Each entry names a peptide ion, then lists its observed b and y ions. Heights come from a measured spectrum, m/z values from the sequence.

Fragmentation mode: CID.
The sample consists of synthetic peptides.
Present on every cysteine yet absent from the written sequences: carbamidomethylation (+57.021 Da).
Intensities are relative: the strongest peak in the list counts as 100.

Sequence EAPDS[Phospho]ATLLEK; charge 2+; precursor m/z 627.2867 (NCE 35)
201.087	2	b2
276.155	7	y2
389.239	10	y3
478.720	21	y8 2+
502.324	7	y4
527.247	100	y9 2+
562.765	4	y10 2+
580.165	1	b5
603.371	11	y5
674.408	2	y6
841.407	2	y7
956.434	1	y8
978.418	1	b9
1053.486	4	y9
1107.461	1	b10

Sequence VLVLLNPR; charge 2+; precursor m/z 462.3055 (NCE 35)
175.119	1	y1
213.160	49	b2
272.172	17	y2
312.228	33	b3
356.229	20	y6 2+
386.215	40	y3
412.771	2	y7 2+
425.312	31	b4
499.299	51	y4
538.396	29	b5
612.383	55	y5
652.439	12	b6
711.451	100	y6

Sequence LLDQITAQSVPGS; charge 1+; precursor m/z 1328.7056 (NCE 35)
583.345	2	b5
755.430	5	b7
883.488	15	b8
970.520	6	b9
1069.589	100	b10
1223.663	3	b12

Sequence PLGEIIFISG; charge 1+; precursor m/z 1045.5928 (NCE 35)
397.208	6	b4
510.292	14	b5
623.376	32	b6
770.445	77	b7
835.456	1	y8
883.529	100	b8
970.561	58	b9

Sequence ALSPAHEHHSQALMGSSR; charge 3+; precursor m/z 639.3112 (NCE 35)
185.128	2	b2
272.160	5	b3
406.204	15	y4
468.732	2	y9 2+
490.738	10	b9 2+
534.255	10	b10 2+
537.245	41	y5
598.284	18	b11 2+
605.791	25	y11 2+
633.802	28	b12 2+
650.329	16	y6
670.312	8	y12 2+
690.344	18	b13 2+
706.352	10	b7
721.366	16	y7
738.842	21	y13 2+
755.865	11	b14 2+
774.360	11	y14 2+
822.887	100	y15 2+
843.411	10	b8
849.425	11	y8
866.403	84	y16 2+
936.457	16	y9
980.470	3	b9
1073.516	2	y10

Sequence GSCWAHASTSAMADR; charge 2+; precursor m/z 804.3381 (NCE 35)
290.146	2	y2
305.091	2	b3
361.183	4	y3
491.171	2	b4
492.223	9	y4
523.738	21	y10 2+
559.256	7	y11 2+
562.208	7	b5
563.261	9	y5
624.250	1	b12 2+
650.293	14	y6
652.296	14	y12 2+
699.267	38	b6
717.282	1	b14 2+
732.311	16	y13 2+
751.340	20	y7
770.304	46	b7
775.827	5	y14 2+
838.372	82	y8
857.336	10	b8
909.409	95	y9
958.384	4	b9
1045.416	4	b10
1046.468	100	y10
1116.453	6	b11
1117.505	40	y11
1247.493	6	b12
1303.585	7	y12
1318.530	3	b13
1433.557	15	b14

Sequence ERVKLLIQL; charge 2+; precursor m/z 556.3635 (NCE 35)
260.160	18	y2
286.151	6	b2
313.703	1	b5 2+
370.245	2	b6 2+
373.245	7	y3
385.219	4	b3
486.329	2	y4
490.816	28	b8 2+
491.842	50	y8 2+
513.314	13	b4
599.413	3	y5
626.398	16	b5
727.508	2	y6
739.482	43	b6
826.576	4	y7
852.567	100	b7
980.625	2	b8

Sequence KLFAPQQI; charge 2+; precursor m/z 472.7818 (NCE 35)
230.650	2	b4 2+
242.186	18	b2
260.160	17	y2
343.205	8	b6 2+
388.219	6	y3
389.255	35	b3
407.235	54	b7 2+
460.292	100	b4
485.272	71	y4
556.309	38	y5
557.345	14	b5
685.403	28	b6
703.377	9	y6
813.462	26	b7
816.461	2	y7

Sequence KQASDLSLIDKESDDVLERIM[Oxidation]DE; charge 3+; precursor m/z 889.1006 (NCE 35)
263.087	3	y2
328.198	3	b3
410.123	8	y3
415.230	3	b4
461.221	1	y7 2+
523.207	6	y4
530.257	11	b5
600.335	3	b11 2+
625.782	3	y10 2+
643.341	11	b6
664.856	15	b12 2+
669.298	3	y11 2+
679.308	30	y5
708.372	10	b13 2+
730.373	13	b7
733.819	4	y12 2+
765.886	99	b14 2+
797.867	41	y13 2+
808.351	39	y6
823.399	56	b15 2+
843.457	21	b8
855.380	13	y14 2+
872.934	34	b16 2+
911.922	8	y15 2+
921.435	51	y7
929.476	24	b17 2+
956.541	38	b9
968.464	7	y16 2+
993.997	10	b18 2+
1011.980	20	y17 2+
1020.503	32	y8
1068.522	41	y18 2+
1071.568	59	b10
1126.036	11	y19 2+
1128.589	56	b20 2+
1135.530	52	y9
1169.552	30	y20 2+
1199.663	7	b11
1202.107	8	b21 2+
1205.071	100	y21 2+
1250.557	14	y10
1269.100	86	y22 2+
1328.706	1	b12
1337.589	24	y11
1415.738	3	b13
1466.631	14	y12
1530.765	3	b14
1594.726	4	y13
1709.753	3	y14

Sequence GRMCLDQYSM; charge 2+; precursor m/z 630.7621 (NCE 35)
214.130	2	b2
237.090	25	y2
345.170	2	b3
400.154	16	y3
431.189	3	b7 2+
505.201	6	b4
512.721	18	b8 2+
528.212	15	y4
556.237	100	b9 2+
602.251	7	y9 2+
618.285	23	b5
643.239	5	y5
733.312	15	b6
756.323	4	y6
861.371	34	b7
916.354	1	y7
1024.434	61	b8
1047.394	4	y8
1111.466	18	b9